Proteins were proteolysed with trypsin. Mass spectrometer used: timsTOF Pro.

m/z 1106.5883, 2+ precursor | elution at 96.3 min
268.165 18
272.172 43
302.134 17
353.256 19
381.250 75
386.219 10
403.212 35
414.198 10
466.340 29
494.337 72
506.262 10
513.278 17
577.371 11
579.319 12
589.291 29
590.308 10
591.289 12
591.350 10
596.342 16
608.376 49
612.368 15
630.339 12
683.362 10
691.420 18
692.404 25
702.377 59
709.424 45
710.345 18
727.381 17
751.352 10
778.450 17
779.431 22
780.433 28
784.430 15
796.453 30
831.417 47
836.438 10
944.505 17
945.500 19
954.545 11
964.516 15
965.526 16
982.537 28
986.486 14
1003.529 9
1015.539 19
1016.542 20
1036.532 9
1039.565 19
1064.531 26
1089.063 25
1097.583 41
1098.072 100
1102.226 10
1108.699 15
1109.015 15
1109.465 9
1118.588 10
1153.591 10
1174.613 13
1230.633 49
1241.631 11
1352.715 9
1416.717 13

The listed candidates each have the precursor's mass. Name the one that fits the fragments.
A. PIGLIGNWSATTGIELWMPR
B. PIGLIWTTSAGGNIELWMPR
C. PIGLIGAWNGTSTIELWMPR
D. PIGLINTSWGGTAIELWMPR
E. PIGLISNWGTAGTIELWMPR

Pick D, PIGLINTSWGGTAIELWMPR.

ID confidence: confident, 99%
Peak labels: 268.165 [b(3)]; 272.172 [y(2)]; 353.256 [a(4)]; 381.250 [b(4)]; 403.212 [y(3)]; 466.340 [a(5)]; 494.337 [b(5)]; 589.291 [y(4)]; 591.350 [b(6)-NH3]; 608.376 [b(6)]; 691.420 [b(7)-H2O]; 692.404 [b(7)-NH3]; 702.377 [y(5)]; 709.424 [b(7)]; 778.450 [b(8)-H2O]; 779.431 [b(8)-NH3]; 796.453 [b(8)]; 831.417 [y(6)]; 944.505 [y(7)]; 945.500 [y(7) isotope]; 954.545 [a(9)]; 964.516 [b(9)-H2O]; 965.526 [b(9)-H2O isotope]; 982.537 [b(9)]; 1015.539 [y(8)]; 1016.542 [y(8) isotope]; 1039.565 [b(10)]; 1097.583 [parent-H2O++]; 1098.072 [parent-NH3++]; 1230.633 [y(11)]; 1416.717 [y(12)]